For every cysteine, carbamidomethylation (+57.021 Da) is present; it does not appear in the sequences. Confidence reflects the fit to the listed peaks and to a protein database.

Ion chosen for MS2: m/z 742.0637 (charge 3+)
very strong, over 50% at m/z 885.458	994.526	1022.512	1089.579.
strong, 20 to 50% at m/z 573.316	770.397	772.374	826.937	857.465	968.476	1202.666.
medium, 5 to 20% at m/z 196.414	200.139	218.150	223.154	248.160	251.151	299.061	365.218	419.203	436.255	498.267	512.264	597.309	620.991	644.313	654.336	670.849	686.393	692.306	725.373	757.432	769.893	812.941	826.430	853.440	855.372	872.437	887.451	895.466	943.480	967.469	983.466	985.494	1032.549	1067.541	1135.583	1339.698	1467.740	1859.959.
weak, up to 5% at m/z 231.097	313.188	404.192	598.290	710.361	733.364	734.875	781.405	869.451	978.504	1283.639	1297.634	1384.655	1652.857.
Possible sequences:
1. FDRPQQLHIGFQALHAFAK | 99%
Molecular formula: C104H154N30O25
Calculated monoisotopic mass: 2223.1701 Da
Precursor mass error: -0.4 ppm
Explained intensity: 63%
Bond coverage: 14 of 18
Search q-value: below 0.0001
Protein's organism: Sordaria macrospora
Measured neutral mass: 2223.169 Da
Matched peaks: {"200.139": "y(2)-H2O+", "218.150": "y(2)+", "223.154": "int LH-CO", "251.151": "int LH", "313.188": "int QAL", "365.218": "y(3)+", "404.192": "int GFQA", "419.203": "b(3)+", "436.255": "y(4)+", "573.316": "y(5)+", "644.313": "b(5)+", "686.393": "y(6)+", "725.373": "b(12)-H2O++", "757.432": "y(7)+", "769.893": "b(13)++", "772.374": "b(6)+", "826.430": "b(14)++", "857.465": "a(7)+", "885.458": "b(7)+", "1022.512": "b(8)+", "1032.549": "y(9)+", "1089.579": "y(10)+", "1135.583": "b(9)+", "1202.666": "y(11)+", "1339.698": "b(11)+", "1467.740": "b(12)+", "1859.959": "b(16)+"}

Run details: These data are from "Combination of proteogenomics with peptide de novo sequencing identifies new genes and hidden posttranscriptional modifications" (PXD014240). The sample is from Sordaria macrospora. Mycelium ground in liquid nitrogen, buffer extraction, ethanol precipitation, trypsin or GluC digestion; fractionated peptides on Ultimate 3000 nanoLC with Q Exactive HF, or unfractionated on Orbitrap Fusion Lumos for label-free quantification and PRM; PEAKS searches. Sample conditions: strain: R19027 (wild type); genotype: wild type; genome: PRJNA391581; material: mycelium; time: 7 days; medium: BMM liquid medium; method: trypsin digestion, pH 8. The proteins were cleaved with trypsin.